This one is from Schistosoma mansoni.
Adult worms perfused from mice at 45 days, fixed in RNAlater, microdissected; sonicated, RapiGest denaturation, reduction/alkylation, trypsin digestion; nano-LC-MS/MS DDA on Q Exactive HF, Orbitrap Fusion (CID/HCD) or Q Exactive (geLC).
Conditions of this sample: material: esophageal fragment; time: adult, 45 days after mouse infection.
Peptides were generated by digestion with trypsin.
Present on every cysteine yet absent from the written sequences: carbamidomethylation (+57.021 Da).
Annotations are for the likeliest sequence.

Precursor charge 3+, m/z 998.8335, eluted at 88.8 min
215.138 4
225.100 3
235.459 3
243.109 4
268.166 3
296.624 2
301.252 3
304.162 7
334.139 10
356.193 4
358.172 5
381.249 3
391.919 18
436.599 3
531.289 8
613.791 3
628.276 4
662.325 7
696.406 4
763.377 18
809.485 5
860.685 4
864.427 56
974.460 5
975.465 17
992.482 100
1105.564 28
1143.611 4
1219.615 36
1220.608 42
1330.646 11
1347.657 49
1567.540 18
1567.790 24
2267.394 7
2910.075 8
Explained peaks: 304.162 y2; 531.289 y4; 662.325 y5; 763.377 y6; 864.427 y7; 992.482 y8; 1105.564 y9; 1219.615 y10; 1347.657 y11; 696.406 b7; 809.485 b8; 974.460 y8-H2O; 975.465 y8-NH3; 1330.646 y11-NH3; 215.138 internal TI; 243.109 internal QN; 268.166 internal PGI; 334.139 internal GEF; 356.193 internal IQN; 381.249 internal PGII
Plausible peptides: {"VKNSPGIIGEFMCTIQNIQTTMNIER": "90%"}
Modified residues: only the fixed ones
Bonds covered: 11 of 25
Measured neutral mass: 2993.479 Da